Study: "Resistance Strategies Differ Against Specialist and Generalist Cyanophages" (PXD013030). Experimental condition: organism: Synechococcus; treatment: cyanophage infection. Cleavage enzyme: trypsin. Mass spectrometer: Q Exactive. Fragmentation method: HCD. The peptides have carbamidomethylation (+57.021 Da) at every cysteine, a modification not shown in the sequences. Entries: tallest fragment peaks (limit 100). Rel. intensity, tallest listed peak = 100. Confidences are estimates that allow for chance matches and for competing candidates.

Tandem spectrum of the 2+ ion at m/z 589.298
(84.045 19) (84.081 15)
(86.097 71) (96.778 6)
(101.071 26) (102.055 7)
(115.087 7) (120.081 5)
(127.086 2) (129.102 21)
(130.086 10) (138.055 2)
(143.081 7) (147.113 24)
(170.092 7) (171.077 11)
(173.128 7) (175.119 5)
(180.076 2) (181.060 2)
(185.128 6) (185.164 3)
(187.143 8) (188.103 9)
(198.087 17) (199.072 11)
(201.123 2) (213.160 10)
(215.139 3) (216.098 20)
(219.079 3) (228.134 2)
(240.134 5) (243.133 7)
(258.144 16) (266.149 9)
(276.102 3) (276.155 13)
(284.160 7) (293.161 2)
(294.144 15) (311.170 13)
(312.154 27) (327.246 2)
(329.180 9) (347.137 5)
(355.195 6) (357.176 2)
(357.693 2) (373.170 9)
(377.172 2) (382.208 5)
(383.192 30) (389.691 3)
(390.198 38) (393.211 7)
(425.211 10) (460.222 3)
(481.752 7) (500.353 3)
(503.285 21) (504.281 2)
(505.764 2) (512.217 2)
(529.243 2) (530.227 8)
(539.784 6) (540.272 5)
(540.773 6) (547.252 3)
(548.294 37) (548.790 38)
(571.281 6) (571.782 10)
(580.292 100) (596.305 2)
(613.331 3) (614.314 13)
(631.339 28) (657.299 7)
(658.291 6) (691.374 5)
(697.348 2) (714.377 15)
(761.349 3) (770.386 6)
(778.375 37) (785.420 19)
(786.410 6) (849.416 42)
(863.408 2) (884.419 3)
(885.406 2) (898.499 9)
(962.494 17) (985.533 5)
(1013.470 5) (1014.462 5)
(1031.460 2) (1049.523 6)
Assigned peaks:
y_1+: 147.113
y_2+: 276.155
y_3+: 390.198
y_4+: 503.285
y_5+: 631.339
y_6+: 778.375
y_6++: 389.691
y_7+: 849.416
y_7++: 425.211
y_8+: 962.494
y_8++: 481.752
y_9+: 1049.523
b_2+: 216.098
b_3+: 329.180
b_5+: 547.252
y_1-H2O+: 129.102
y_1-NH3+: 130.086
y_2-H2O+: 258.144
y_3-NH3+: 373.170
y_5-H2O+: 613.331
y_5-NH3+: 614.314
y_6-CH4SO+: 714.377
y_6-NH3+: 761.349
y_6-CH4SO++: 357.693
y_7-CH4SO++: 393.211
y_8-CH4SO+: 898.499
y_9-CH4SO+: 985.533
b_2-H2O+: 198.087
b_2-NH3+: 199.072
b_3-H2O+: 311.170
b_3-NH3+: 312.154
b_4-H2O+: 382.208
b_4-NH3+: 383.192
b_5-H2O+: 529.243
b_5-NH3+: 530.227
b_6-H2O+: 657.299
b_6-NH3+: 658.291
b_7-H2O+: 770.386
b_8-NH3+: 885.406
b_9-H2O+: 1013.470
b_9-NH3+: 1014.462
a_1+: 101.071
a_2+: 188.103
prec-H2O++: 580.292
int(SL-CO): 173.128
int(LA): 185.128
int(SL): 201.123
int(AM[+15.9949]): 219.079
int(LN): 228.134
int(M[+15.9949]Q): 276.102
int(AM[+15.9949]Q): 347.137
int(LNE): 357.176
int(LAM[+15.9949]Q): 460.222
immonium E-H2O: 84.045
immonium K-NH3: 84.081
immonium L/I: 86.097
immonium E: 102.055
What it could be:
  QSLAM[+15.9949]QLNEK (confident)
Mods: oxidation on M5 | Elemental formula: C48H84N14O18S | Calculated mass: 1176.5809 Da | Cleavages seen: 9 of 9 | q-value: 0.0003 | Measured neutral mass: 1176.581 Da | Stretches of unproven order: none